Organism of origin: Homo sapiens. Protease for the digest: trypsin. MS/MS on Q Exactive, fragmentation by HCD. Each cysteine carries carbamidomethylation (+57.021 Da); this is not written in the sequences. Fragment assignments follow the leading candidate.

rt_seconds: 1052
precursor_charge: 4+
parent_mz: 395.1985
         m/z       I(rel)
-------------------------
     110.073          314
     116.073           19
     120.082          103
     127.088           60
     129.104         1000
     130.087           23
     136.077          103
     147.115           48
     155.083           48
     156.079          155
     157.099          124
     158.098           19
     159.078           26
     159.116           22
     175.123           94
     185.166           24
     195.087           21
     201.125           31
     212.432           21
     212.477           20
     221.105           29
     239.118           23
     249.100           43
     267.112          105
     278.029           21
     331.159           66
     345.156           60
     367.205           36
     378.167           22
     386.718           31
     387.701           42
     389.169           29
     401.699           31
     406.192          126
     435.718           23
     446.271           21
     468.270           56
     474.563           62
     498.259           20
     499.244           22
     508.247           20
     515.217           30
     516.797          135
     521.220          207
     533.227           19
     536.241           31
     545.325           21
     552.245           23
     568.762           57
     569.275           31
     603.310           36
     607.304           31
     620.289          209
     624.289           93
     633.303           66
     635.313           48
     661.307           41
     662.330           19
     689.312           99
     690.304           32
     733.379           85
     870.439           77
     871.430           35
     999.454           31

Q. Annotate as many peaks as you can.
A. y1 at 175.12, y3 at 406.19, y4 at 521.22, y5 at 620.29, y6 at 733.38, y7 at 870.44, y7++ at 435.72, y10++ at 633.30, y12+++ at 474.56, b2 at 157.10, y3-NH3 at 389.17, y3-NH3++ at 195.09, y10-H2O++ at 624.29, a2 at 129.10, internal EH-CO at 239.12, internal EH-H2O at 249.10, internal EH at 267.11, immonium H at 110.07

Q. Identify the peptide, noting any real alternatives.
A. GVGVEHEHLVDCAR
Match confidence: high, 99%